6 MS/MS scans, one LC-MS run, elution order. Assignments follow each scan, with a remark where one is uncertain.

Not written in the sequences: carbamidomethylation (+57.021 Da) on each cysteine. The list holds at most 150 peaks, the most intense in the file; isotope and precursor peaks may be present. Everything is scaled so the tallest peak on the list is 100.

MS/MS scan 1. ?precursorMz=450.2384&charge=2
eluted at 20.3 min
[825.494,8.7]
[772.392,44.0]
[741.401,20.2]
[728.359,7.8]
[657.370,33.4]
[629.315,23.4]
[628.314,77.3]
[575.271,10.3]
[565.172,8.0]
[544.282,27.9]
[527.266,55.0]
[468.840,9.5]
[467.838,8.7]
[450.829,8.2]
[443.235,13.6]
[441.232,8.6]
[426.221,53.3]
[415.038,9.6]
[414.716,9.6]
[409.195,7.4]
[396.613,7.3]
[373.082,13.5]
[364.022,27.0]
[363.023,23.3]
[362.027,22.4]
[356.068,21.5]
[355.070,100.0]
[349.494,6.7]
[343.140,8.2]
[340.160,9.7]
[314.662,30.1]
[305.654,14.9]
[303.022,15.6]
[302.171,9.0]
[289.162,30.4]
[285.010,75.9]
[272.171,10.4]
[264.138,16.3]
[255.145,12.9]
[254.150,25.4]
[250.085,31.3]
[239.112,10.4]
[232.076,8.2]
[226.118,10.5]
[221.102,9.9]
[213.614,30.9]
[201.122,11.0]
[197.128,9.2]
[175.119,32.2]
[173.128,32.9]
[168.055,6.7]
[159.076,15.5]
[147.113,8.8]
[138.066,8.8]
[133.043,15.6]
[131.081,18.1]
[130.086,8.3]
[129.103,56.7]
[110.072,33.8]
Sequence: ASLTTHGGR (confidence 95%)
Calculated mass: 898.4621 Da
Precursor mass error: +0.2 ppm
Share of listed intensity explained: 41%
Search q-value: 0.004
Fragment annotation: 628.314 y6, 527.266 y5, 426.221 y4, 110.072 immonium H, 175.119 y1, 213.614 y4 2+, 289.162 y3, 314.662 y6 2+, 254.150 b3-H2O, 629.315 y6 isotope, 741.401 y7, 131.081 a2, 264.138 y5 2+, 159.076 b2, 305.654 y6-H2O 2+, 340.160 internal-TTH, 414.716 y8 2+, 302.171 internal-SLT, 441.232 prec-H2O 2+, 409.195 y4-NH3

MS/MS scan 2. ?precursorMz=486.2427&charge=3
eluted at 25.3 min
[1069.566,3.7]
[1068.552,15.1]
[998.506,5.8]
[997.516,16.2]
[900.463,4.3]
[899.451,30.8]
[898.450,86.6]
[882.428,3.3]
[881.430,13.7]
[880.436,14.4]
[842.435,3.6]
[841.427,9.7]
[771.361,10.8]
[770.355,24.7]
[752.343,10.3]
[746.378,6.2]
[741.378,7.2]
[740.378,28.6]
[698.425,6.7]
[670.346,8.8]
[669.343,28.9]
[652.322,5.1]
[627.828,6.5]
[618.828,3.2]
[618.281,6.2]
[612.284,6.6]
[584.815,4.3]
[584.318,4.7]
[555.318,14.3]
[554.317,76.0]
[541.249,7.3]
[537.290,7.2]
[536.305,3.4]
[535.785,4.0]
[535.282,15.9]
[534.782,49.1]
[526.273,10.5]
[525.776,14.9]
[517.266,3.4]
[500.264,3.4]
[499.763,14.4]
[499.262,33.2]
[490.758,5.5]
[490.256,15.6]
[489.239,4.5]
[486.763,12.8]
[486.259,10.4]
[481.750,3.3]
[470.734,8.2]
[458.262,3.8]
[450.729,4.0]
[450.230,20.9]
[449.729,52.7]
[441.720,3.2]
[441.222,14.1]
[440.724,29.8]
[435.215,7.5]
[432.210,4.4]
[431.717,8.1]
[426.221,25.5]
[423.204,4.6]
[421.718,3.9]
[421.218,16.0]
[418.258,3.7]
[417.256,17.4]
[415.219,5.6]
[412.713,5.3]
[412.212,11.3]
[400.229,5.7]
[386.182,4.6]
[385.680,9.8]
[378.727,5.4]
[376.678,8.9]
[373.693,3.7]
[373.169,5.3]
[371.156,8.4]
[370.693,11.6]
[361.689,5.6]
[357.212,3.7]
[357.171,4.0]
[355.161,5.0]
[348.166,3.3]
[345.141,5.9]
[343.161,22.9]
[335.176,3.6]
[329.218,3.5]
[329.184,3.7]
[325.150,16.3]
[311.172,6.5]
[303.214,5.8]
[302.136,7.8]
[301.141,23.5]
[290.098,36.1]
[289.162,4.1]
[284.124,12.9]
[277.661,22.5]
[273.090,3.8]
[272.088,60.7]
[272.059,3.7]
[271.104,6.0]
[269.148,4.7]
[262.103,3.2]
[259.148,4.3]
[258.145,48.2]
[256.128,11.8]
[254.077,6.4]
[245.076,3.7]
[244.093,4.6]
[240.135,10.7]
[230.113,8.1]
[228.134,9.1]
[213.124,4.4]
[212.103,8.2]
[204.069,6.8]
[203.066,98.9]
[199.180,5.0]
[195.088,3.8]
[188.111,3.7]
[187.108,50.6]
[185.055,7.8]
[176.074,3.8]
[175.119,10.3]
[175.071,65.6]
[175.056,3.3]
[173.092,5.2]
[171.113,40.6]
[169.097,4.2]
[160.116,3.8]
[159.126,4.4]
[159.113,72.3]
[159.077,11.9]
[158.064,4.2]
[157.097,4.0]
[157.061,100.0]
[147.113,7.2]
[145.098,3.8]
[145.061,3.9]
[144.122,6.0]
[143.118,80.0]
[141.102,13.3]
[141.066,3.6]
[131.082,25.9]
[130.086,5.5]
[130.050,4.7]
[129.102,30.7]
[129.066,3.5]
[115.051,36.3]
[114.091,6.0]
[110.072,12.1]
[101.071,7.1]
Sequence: SDSVAVGTADHNRK (confidence 99%)
Calculated mass: 1455.7066 Da
Precursor mass error: -0.2 ppm
Share of listed intensity explained: 73%
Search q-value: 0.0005
Fragment annotation: 203.066 b2, 898.450 y8, 143.118 internal-VA-CO, 554.317 y4, 159.113 internal-SV-CO, 175.071 a2, 272.088 b3-H2O, 449.729 y8 2+, 187.108 internal-SV, 534.782 y10 2+, 258.145 internal-SVA, 171.113 internal-VA, 290.098 b3, 499.262 y9 2+, 899.451 y8 isotope, 129.102 y1-H2O, 440.724 y8-H2O 2+, 669.343 y5, 740.378 y6, 131.082 internal-GT-CO, 277.661 y4 2+, 450.230 y8 2+ isotope, 417.256 y3, 997.516 y9, 421.218 y7 2+, 535.282 y10 2+ isotope, 490.256 y9-H2O 2+, 1068.552 y10, 525.776 y10-H2O 2+, 499.763 y9 2+ isotope, 880.436 y8-H2O, 555.318 y4 isotope, 441.222 y8-H2O 2+ isotope, 284.124 internal-DSV-H2O, 110.072 immonium H, 159.077 internal-GT, 370.693 y6 2+, 412.212 y7-H2O 2+, 240.135 internal-SVA-H2O, 526.273 y10-H2O 2+ isotope, 841.427 y7, 228.134 internal-AVG, 670.346 y5 isotope, 371.156 b4-H2O, 212.103 internal-GTA-H2O, 230.113 internal-GTA, 185.055 b2-H2O, 302.136 internal-DSV, 147.113 y1, 537.290 y4-NH3, 741.378 y6 isotope, 204.069 b2 isotope, 627.828 y12 2+, 144.122 internal-VA-CO isotope, 345.141 internal-GTAD, 303.214 y2, 400.229 y3-NH3, 361.689 y6-H2O 2+, 490.758 y9-H2O 2+ isotope, 130.086 y1-NH3, 412.713 y7-H2O 2+ isotope, 373.169 internal-DSVA, 173.092 internal-TA, 652.322 y5-NH3, 269.148 y4-NH3 2+, 584.318 y11 2+, 259.148 internal-SVA isotope, 584.815 y11 2+ isotope, 169.097 internal-SV-H2O, 157.097 internal-VG, 450.729 y8 2+ 2nd isotope, 535.785 y10 2+ 2nd isotope, 421.718 y7 2+ isotope, 273.090 b3-H2O isotope, 160.116 internal-SV-CO isotope, 145.098 internal-TA-CO, 176.074 a2 isotope, 357.212 internal-SVAV, 188.111 internal-SV isotope, 418.258 y3 isotope, 329.184 internal-AVGT, 335.176 y5 2+, 842.435 y7 isotope, 141.066 internal-GT-H2O, 500.264 y9 2+ 2nd isotope, 536.305 y4-H2O, 262.103 a3, 441.720 y8-H2O 2+ 2nd isotope, 618.828 y12-H2O 2+

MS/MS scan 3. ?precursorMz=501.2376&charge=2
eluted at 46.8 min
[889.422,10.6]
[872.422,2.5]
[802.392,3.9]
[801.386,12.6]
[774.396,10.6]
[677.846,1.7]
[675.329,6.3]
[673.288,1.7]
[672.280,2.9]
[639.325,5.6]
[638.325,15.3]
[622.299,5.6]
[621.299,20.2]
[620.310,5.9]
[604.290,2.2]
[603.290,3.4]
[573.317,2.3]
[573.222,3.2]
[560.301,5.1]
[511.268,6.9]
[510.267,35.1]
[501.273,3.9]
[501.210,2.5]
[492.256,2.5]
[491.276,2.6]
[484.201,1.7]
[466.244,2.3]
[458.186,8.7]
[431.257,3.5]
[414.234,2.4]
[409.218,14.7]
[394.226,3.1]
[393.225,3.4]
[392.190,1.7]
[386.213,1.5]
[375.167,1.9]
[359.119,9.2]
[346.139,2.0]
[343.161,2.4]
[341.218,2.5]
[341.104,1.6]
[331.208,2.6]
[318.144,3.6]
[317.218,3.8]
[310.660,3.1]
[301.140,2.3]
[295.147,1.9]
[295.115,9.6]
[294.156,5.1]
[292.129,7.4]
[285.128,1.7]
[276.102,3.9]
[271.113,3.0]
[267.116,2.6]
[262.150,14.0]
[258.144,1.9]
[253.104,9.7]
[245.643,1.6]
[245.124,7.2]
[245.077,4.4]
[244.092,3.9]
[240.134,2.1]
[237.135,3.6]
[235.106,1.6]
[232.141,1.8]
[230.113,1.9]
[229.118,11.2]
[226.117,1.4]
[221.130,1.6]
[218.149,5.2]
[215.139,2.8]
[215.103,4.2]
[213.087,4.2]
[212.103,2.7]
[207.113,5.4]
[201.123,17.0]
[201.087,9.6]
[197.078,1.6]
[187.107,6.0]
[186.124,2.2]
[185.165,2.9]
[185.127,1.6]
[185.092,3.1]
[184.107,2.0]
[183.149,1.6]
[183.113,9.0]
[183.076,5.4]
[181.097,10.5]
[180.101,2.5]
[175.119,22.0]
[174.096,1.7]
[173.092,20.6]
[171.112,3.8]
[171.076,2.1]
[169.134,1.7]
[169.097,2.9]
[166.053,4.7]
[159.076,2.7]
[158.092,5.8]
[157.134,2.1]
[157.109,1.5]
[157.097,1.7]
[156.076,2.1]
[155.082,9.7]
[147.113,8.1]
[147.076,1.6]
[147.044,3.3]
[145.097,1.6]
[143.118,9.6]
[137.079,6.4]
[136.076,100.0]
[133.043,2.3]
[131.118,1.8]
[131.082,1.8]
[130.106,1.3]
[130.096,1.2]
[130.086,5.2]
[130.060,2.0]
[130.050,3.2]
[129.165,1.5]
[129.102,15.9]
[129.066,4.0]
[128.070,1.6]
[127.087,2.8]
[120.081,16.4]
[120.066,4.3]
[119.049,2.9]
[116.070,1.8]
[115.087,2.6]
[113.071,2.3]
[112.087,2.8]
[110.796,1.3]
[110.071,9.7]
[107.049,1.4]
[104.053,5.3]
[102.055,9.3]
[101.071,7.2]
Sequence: EAYQTFSR (confidence 99%)
Calculated mass: 1000.4614 Da
Precursor mass error: -0.8 ppm
Share of listed intensity explained: 49%
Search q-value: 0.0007
Fragment annotation: 136.076 immonium Y, 510.267 y4, 175.119 y1, 173.092 a2, 621.299 y5-NH3, 120.081 immonium F, 638.325 y5, 409.218 y3, 262.150 y2, 801.386 y6, 201.087 b2, 102.055 a1, 292.129 internal-YQ, 245.124 y2-NH3, 101.071 immonium Q, 511.268 y4 isotope, 137.079 immonium Y isotope, 620.310 y5-H2O, 158.092 y1-NH3, 639.325 y5 isotope, 622.299 y5-NH3 isotope, 207.113 internal-AY-CO, 183.076 b2-H2O, 802.392 y6 isotope, 310.660 y5-H2O 2+, 112.087 immonium R-NH3, 212.103 internal-QT-H2O, 872.422 y7, 492.256 y4-H2O, 346.139 b3-H2O, 230.113 internal-QT, 174.096 a2 isotope, 392.190 y3-NH3, 235.106 internal-AY, 157.109 y1-H2O

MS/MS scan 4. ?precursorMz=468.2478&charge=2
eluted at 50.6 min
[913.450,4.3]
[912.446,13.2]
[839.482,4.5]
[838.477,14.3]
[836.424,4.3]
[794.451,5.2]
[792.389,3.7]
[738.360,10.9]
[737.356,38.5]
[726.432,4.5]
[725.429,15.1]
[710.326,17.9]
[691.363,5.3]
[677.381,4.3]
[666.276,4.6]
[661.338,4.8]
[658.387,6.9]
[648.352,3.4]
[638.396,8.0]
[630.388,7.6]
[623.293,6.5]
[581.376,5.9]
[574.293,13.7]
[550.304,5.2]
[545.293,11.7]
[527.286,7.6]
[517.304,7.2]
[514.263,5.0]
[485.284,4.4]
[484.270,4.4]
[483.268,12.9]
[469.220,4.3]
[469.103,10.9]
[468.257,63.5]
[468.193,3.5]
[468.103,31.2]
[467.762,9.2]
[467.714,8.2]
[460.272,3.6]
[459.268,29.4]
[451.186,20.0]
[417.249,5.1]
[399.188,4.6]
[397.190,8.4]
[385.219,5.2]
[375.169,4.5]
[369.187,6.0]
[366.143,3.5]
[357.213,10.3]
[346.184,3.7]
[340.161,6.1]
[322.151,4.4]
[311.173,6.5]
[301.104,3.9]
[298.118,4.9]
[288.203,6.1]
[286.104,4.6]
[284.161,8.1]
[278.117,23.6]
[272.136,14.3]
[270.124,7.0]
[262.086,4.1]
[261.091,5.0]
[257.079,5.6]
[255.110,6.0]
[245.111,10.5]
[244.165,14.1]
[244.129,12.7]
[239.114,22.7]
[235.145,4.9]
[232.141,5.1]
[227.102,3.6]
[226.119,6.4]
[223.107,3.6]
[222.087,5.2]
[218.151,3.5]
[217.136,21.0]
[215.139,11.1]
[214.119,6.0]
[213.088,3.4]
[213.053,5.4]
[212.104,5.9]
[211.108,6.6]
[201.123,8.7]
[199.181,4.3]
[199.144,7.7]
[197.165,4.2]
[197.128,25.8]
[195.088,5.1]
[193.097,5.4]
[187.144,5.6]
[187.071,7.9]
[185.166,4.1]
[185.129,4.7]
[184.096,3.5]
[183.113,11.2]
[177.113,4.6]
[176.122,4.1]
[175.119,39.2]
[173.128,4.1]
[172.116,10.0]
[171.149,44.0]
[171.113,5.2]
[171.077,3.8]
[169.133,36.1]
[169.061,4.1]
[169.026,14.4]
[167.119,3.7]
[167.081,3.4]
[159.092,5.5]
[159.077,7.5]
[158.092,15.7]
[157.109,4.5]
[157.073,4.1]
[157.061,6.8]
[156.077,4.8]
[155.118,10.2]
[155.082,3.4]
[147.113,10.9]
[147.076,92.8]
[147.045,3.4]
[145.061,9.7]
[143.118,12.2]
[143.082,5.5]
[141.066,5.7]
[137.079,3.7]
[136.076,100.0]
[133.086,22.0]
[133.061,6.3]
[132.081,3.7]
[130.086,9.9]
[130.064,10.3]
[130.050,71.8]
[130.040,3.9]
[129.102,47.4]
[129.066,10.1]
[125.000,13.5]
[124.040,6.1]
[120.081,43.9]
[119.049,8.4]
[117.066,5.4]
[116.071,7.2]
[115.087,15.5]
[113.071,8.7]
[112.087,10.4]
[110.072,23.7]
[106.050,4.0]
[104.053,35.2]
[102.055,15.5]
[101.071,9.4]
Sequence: VVYDINGR (confidence 55%)
Fragment annotation: 136.076 immonium Y, 171.149 a2, 175.119 y1, 737.356 y6, 459.268 y4, 158.092 y1-NH3, 574.293 y5, 738.360 y6 isotope, 112.087 immonium R-NH3, 199.144 b2, 369.187 y6 2+, 232.141 y2, 157.109 y1-H2O, 836.424 y7, 176.122 y1 isotope, 137.079 immonium Y isotope, 346.184 y3, 460.272 y4 isotope

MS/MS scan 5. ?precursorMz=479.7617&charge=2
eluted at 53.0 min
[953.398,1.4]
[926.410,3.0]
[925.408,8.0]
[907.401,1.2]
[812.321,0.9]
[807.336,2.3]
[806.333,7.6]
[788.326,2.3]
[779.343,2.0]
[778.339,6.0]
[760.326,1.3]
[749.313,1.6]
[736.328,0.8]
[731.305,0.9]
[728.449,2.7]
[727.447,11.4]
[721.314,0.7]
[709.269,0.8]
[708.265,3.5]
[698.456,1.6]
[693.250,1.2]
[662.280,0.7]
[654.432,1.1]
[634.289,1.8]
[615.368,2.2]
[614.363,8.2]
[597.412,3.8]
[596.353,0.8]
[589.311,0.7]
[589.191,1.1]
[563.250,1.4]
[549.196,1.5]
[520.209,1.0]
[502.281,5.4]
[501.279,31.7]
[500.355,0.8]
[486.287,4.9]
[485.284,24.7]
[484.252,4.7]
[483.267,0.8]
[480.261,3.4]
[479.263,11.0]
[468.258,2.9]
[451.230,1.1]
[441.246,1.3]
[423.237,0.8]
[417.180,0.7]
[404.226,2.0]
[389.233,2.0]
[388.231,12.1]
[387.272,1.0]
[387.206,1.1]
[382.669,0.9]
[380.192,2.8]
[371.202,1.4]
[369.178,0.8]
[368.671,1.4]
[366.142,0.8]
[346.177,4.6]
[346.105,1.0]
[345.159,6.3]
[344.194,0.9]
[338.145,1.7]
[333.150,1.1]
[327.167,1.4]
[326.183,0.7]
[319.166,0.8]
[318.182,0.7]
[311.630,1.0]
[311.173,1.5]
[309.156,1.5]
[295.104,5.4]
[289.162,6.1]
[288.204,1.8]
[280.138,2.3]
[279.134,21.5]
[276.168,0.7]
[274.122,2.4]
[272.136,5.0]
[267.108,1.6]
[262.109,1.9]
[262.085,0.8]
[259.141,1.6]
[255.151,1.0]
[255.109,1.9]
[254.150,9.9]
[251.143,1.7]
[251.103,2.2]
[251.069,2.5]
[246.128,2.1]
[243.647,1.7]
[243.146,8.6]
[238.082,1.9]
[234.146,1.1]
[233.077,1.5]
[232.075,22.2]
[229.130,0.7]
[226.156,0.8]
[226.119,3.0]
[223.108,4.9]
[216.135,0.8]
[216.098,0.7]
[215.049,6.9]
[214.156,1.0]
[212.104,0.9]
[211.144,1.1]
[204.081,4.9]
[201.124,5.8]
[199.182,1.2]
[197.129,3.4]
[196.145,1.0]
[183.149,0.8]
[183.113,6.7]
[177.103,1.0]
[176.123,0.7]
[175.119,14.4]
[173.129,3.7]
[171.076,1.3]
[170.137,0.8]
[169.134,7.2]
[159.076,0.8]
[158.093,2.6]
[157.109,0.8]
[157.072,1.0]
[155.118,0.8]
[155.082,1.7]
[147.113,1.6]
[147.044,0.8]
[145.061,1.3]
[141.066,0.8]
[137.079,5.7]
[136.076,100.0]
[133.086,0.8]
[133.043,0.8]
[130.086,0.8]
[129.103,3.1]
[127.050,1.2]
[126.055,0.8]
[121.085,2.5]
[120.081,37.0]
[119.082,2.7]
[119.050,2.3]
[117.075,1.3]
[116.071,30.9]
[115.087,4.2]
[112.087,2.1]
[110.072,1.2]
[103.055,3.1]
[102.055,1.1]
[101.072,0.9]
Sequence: ACLLPGATR (confidence 99%)
Calculated mass: 957.5066 Da
Precursor mass error: +2.4 ppm
Share of listed intensity explained: 22%
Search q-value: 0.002
Fragment annotation: 501.279 y5, 232.075 b2, 175.119 y1, 727.447 y7, 614.363 y6, 345.159 b3, 502.281 y5 isotope, 204.081 a2, 484.252 y5-NH3, 226.119 internal-PGA, 728.449 y7 isotope, 158.093 y1-NH3, 615.368 y6 isotope, 112.087 immonium R-NH3, 404.226 y4, 251.143 y5 2+, 259.141 y2-NH3, 233.077 b2 isotope, 327.167 internal-PGAT, 387.206 internal-CLL, 157.109 y1-H2O, 596.353 y6-H2O, 133.043 immonium C(cam), 483.267 y5-H2O, 276.168 y2, 176.123 y1 isotope

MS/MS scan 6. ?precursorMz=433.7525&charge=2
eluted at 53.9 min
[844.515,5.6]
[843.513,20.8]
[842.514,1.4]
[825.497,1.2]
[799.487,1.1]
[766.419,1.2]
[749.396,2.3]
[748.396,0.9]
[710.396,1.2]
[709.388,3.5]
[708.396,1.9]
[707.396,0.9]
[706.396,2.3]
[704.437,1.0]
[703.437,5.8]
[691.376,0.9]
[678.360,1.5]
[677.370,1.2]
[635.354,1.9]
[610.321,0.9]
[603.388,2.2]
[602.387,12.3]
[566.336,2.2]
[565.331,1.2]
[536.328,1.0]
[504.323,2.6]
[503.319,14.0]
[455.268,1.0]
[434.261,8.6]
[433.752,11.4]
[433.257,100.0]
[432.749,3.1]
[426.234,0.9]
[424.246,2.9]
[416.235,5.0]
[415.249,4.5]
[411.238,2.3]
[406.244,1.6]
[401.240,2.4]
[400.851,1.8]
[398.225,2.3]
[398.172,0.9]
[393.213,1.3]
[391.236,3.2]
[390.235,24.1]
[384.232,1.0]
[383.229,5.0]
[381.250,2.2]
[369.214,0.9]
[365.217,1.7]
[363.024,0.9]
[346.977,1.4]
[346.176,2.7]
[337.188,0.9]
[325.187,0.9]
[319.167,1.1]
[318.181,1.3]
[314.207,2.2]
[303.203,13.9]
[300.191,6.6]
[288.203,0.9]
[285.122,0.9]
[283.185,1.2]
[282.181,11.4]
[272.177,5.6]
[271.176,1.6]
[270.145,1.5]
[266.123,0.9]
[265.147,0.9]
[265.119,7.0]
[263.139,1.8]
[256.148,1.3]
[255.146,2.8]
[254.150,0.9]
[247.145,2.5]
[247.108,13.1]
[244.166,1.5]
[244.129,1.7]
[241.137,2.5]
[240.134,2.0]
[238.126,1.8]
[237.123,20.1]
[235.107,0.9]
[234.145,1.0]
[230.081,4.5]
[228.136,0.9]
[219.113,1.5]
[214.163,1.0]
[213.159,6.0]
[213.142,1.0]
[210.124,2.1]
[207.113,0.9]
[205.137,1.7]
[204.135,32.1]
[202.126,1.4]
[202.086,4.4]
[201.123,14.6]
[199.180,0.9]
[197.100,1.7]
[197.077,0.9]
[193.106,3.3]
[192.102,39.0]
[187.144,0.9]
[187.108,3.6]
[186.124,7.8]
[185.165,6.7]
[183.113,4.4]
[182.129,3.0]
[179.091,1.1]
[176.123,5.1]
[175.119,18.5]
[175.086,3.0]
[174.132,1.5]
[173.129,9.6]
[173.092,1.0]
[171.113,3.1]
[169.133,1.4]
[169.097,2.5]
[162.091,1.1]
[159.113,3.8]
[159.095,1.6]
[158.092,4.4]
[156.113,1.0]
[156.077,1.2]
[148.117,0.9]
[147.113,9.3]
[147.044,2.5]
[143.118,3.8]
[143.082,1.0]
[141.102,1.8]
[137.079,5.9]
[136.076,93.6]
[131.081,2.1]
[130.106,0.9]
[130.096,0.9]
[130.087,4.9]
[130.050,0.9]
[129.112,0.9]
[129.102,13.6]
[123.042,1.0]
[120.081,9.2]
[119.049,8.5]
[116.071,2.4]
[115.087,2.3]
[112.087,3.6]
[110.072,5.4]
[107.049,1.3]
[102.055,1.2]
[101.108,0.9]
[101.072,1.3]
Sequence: YTVISVGK (confidence 99%)
Calculated mass: 865.4909 Da
Precursor mass error: -0.5 ppm
Share of listed intensity explained: 49%
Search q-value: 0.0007
Fragment annotation: 136.076 immonium Y, 204.135 y2, 390.235 y4, 237.123 a2, 201.123 internal-TV, 503.319 y5, 303.203 y3, 129.102 y1-H2O, 247.108 b2-H2O, 602.387 y6, 282.181 internal-VIS-H2O, 433.752 prec 2+, 173.129 internal-TV-CO, 147.113 y1, 186.124 y2-H2O, 265.119 b2, 185.165 internal-VI-CO, 300.191 internal-VIS, 213.159 internal-VI, 137.079 immonium Y isotope, 703.437 y7, 130.087 y1-NH3, 183.113 internal-TV-H2O, 187.108 y2-NH3, 391.236 y4 isotope, 346.176 b3-H2O, 504.323 y5 isotope, 401.240 internal-TVIS, 314.207 internal-TVI, 603.388 y6 isotope, 238.126 a2 isotope, 205.137 y2 isotope, 244.129 internal-SVG, 174.132 internal-TV-CO isotope, 202.126 internal-TV isotope, 283.185 internal-VIS-H2O isotope, 704.437 y7 isotope, 214.163 internal-VI isotope, 148.117 y1 isotope, 266.123 b2 isotope, 101.108 immonium K

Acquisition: The sample derives from Arabidopsis thaliana. Enzyme: trypsin. Fragment spectra were generated by HCD and measured on Q Exactive Plus.